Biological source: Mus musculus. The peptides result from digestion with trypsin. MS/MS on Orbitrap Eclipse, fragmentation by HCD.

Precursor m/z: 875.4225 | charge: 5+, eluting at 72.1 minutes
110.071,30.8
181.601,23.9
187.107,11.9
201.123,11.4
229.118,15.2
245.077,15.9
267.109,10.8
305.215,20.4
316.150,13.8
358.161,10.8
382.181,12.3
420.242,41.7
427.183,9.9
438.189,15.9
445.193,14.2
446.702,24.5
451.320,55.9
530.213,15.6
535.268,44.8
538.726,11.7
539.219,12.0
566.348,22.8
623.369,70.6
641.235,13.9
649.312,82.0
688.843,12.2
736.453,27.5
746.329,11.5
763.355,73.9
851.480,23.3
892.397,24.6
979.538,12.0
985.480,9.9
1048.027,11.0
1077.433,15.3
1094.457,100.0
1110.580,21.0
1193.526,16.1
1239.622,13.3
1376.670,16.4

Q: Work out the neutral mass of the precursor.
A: 4372.076 Da [(m/z − 1.00728) × 5].

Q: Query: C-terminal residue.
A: Residue: lysine (K).

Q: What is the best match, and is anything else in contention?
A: [TMTpro]-DDNNESDVVESLDEIYHTGTFAQIHEMQDLGDK[TMTpro]
How sure: very strong

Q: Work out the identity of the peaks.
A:
m/z 110.071: immonium H
m/z 201.123: internal-SL
m/z 229.118: internal-VE
m/z 245.077: internal-DE
m/z 267.109: internal-HE
m/z 305.215: cleaved tag
m/z 316.150: internal-VES
m/z 358.161: internal-LDE
m/z 420.242: b1
m/z 445.193: internal-ESLD
m/z 451.320: y1
m/z 535.268: b2
m/z 566.348: y2
m/z 623.369: y3
m/z 649.312: b3
m/z 688.843: y9 2+
m/z 736.453: y4
m/z 746.329: b4-NH3
m/z 763.355: b4
m/z 851.480: y5
m/z 892.397: b5
m/z 979.538: y6
m/z 1048.027: y16 2+
m/z 1077.433: b7-NH3
m/z 1094.457: b7
m/z 1110.580: y7
m/z 1193.526: b8
m/z 1239.622: y8
m/z 1376.670: y9

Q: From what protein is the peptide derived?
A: Lon protease homolog, mitochondrial (Lonp1, Q8CGK3), residues 159 to 191.

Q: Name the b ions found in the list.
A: b1, b2, b3, b4, b5, b7 and b8.

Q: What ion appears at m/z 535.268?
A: m/z: 535.268 | Ion: b2 | Description: the first 2 residues (DD), charge 1+